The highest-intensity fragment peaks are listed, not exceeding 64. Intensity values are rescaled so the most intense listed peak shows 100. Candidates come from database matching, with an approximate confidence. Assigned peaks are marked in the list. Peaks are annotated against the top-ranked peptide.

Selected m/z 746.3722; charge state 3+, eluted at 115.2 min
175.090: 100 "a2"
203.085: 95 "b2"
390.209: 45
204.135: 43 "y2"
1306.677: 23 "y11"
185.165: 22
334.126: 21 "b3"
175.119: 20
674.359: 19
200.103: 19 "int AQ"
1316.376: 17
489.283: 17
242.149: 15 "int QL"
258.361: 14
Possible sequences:
  MAMAQLDAVLQDLRDYAQGK (tentative)
Observed mass: 2236.095 Da

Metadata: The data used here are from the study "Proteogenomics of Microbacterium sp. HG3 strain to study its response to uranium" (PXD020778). Organism of origin: Microbacterium sp. Protease: trypsin. Which instrument? Q Exactive HF.